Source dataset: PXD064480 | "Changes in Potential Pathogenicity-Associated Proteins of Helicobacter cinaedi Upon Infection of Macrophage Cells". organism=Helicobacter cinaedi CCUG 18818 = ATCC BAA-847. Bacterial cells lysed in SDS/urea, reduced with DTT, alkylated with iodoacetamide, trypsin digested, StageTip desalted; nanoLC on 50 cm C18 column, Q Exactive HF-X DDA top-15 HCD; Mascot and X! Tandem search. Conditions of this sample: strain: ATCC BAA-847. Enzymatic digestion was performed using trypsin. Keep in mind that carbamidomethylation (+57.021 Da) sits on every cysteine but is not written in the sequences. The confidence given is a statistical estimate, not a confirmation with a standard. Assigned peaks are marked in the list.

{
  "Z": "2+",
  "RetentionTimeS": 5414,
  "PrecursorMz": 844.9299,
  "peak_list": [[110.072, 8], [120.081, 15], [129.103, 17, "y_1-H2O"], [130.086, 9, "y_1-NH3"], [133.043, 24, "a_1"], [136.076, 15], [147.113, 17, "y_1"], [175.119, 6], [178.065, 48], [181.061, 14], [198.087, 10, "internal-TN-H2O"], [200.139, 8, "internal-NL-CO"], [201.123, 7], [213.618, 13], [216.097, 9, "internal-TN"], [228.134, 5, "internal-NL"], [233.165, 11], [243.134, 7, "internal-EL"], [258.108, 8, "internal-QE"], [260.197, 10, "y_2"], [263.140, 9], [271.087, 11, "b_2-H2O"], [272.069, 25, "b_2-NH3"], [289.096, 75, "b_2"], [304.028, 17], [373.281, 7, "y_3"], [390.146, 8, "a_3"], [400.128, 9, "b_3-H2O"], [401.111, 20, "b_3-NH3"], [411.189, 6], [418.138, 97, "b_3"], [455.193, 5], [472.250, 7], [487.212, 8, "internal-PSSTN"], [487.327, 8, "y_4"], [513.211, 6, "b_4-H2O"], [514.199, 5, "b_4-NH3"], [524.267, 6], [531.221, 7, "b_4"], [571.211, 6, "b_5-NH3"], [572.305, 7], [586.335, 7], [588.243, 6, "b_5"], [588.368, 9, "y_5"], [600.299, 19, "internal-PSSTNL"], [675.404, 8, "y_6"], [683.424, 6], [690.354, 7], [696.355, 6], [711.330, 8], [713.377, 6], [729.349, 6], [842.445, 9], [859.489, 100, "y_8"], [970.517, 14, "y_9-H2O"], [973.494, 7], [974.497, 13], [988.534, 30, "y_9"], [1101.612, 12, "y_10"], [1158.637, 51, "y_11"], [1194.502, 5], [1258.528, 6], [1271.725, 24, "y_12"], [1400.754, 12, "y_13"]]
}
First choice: CQELGLEPSSTNLLK
Match probability: 99%
Could also be: none
Chemical formula: C71H121N19O26S
Theoretical neutral mass: 1687.8451 Da
Protein match: CRISPR-associated endonuclease Cas9 (csn1, A0ABN0BEA2)
Measured neutral mass: 1687.845 Da